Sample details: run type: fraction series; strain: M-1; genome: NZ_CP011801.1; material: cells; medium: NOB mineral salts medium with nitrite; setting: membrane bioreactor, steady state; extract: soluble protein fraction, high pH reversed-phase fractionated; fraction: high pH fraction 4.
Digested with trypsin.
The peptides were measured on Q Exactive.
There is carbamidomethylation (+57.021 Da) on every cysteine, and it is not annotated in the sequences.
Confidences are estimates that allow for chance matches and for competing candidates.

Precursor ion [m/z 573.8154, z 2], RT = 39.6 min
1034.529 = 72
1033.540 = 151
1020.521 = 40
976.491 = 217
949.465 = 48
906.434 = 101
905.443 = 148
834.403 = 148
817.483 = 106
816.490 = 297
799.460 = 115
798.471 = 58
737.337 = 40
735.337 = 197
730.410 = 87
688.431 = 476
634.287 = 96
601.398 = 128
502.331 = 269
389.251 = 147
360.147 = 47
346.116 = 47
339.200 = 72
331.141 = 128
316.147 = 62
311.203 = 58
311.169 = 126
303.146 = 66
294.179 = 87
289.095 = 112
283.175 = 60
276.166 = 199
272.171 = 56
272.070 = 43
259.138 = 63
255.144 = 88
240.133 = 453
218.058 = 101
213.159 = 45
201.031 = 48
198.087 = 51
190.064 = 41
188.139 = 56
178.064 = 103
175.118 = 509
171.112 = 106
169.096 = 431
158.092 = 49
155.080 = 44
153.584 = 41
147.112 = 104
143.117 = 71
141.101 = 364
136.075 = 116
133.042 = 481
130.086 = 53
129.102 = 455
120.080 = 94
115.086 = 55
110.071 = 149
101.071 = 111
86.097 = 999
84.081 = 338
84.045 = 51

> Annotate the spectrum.
Q-NH3 immonium	84.05
L/I immonium	86.10
Q immonium	101.07
C(cam) immonium	133.04
a2	143.12
y1-NH3	158.09
b2	171.11
y1	175.12
y2-NH3	259.14
y2	276.17
a3	303.15
b3	331.14
int. GCQ	346.12
y3	389.25
y4	502.33
y5	601.40
y6	688.43
y7-H2O	798.47
y7-NH3	799.46
y7	816.49
y9	1033.54

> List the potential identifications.
LGCQSVLITR, probability 0.99
Another precursor seems to contribute: APAAVTAWSDR [z=2] - b2 169.10, b3 240.13, b4 311.17, y5 634.29, y6 735.34, y7 834.40, y8 905.44